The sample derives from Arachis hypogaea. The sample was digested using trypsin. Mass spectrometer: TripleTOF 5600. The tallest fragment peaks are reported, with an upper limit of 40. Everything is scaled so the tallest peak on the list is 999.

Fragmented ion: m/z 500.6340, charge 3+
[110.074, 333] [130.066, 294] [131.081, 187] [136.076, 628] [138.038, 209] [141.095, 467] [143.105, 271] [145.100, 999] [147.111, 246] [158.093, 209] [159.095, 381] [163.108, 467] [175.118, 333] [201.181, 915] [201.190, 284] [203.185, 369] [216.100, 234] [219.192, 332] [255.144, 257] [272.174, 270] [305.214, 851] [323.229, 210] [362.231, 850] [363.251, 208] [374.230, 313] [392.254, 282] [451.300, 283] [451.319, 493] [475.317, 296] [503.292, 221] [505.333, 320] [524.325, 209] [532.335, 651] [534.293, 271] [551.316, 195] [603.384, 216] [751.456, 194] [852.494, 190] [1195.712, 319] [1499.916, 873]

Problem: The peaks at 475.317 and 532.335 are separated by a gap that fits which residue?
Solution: Spacing 57.018 -> glycine (G), residue mass 57.021.

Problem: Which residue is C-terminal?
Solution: Arginine, R.

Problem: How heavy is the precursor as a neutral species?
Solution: First m/z − 1.00728, then × 3: 1498.880 Da.

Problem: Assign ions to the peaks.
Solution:
175.118  y1 +R
272.174  y2 +P
362.231  b1 +(+304.21)-G
475.317  b2 +I
532.335  b3 +G
158.093  y1-NH3
255.144  y2-NH3
524.325  y4-NH3
751.456  y6-NH3
852.494  y7-NH3
1499.916  p

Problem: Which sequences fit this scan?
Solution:
#1 (+304.21)-GIGVTNILRPR (99%)

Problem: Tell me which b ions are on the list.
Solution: b1, b2 and b3.

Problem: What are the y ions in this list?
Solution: y1 and y2.

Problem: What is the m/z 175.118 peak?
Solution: You are looking at y1 at m/z 175.118, which corresponds to the last residue (R), charge 1+.

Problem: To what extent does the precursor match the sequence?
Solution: The error is -29.9 ppm, given a calculated m/z of 500.6490.